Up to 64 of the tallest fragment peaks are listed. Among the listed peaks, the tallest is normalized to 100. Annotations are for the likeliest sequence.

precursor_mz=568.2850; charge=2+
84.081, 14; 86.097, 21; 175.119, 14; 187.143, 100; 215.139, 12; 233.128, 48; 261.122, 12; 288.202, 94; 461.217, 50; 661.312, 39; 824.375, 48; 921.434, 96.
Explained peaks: 175.119 (y1+ +R) | 288.202 (y2+ +I) | 661.312 (y5+ +EED) | 824.375 (y6+ +Y) | 921.434 (y7+ +P) | 461.217 (y7++) | 215.139 (b2+ +TL) | 187.143 (a2+) | 233.128 (internal PY-CO) | 261.122 (internal PY) | 86.097 (L/I immonium)
Top candidate: TLPYEEDIR (prob. 0.99)
PTMs: none | Chemical formula: C50H78N12O18 | Theoretical neutral mass: 1134.5557 Da | Precursor error: -0.2 ppm | From protein: Arylsulfatase (CHLRE_10g431800v5, A8IB85) | Position in protein: 376-384 | Neutral mass: 1134.555 Da | Order taken from the database: T1-L2, E5-D7

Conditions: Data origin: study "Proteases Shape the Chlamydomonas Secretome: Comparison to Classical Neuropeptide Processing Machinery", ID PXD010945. Species of origin: Chlamydomonas reinhardtii. The sample: material: soluble secretome of mating gametes; extract: SDS-PAGE gel slice, tryptic digest. Digestion: trypsin. The instrument used was Orbitrap Fusion.